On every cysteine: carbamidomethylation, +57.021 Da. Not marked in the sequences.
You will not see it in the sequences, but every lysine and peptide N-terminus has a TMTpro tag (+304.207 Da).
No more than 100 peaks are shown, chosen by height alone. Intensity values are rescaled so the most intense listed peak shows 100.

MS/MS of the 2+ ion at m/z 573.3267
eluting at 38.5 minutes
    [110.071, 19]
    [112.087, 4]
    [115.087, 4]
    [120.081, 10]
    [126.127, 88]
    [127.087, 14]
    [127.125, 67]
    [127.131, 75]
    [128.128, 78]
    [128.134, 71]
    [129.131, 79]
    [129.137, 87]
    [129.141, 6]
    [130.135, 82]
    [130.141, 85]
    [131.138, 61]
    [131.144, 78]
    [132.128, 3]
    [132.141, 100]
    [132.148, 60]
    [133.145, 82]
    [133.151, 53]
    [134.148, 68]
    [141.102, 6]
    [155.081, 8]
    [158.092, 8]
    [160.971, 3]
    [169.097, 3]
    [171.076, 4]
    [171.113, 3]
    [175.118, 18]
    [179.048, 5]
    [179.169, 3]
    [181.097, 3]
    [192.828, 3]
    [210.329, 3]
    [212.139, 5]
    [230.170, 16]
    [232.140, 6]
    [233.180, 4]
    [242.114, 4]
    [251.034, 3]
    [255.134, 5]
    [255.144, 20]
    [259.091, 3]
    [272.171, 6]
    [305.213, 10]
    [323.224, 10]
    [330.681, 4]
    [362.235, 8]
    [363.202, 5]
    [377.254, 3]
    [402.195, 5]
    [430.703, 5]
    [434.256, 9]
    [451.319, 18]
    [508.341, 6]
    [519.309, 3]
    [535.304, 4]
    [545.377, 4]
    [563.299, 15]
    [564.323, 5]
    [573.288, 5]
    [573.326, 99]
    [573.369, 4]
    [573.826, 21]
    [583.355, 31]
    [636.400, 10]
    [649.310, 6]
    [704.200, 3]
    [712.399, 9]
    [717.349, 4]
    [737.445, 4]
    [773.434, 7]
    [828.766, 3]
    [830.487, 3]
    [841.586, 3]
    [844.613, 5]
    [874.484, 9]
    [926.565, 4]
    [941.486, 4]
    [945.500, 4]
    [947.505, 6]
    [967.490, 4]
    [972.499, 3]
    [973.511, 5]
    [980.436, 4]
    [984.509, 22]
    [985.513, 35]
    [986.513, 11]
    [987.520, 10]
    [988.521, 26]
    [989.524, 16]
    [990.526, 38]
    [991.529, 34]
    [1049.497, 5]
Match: EEPLTPR (0.95)
Mods: only the fixed ones
Chemical formula: C44[13C]7H85N11[15N]2O16
Monoisotopic mass: 1144.6413 Da
Protein match: Phosphatidylinositol 3,4,5-trisphosphate 5-phosphatase 2 (INPPL1, O15357)
Residues: 954-960
Observed mass: 1144.639 Da
Stretches of unproven order: P3-L4
Marked peaks: 175.12 [y1] | 272.17 [y2] | 583.36 [y5] | 712.40 [y6] | 434.26 [b1] | 563.30 [b2] | 773.43 [b4] | 874.48 [b5] | 158.09 [y1-NH3] | 255.14 [y2-NH3] | 535.30 [a2] | 564.32 [precursor-H2O 2+] | 573.33 [precursor 2+] | 112.09 [imm. R-NH3] | 305.21 [whole tag] | 126.13 [reporter] | 127.13 [reporter] | 127.13 [reporter] | 128.13 [reporter] | 128.13 [reporter] | 129.13 [reporter] | 129.14 [reporter] | 129.14 [reporter] | 130.14 [reporter] | 130.14 [reporter] | 131.14 [reporter] | 131.14 [reporter] | 132.14 [reporter] | 132.15 [reporter] | 133.15 [reporter] | 133.15 [reporter] | 134.15 [reporter] | 573.83 [precursor 2+ M+1]

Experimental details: The sample was prepared from Homo sapiens. Proteolysis: trypsin. Acquisition: HCD on Orbitrap Exploris 480.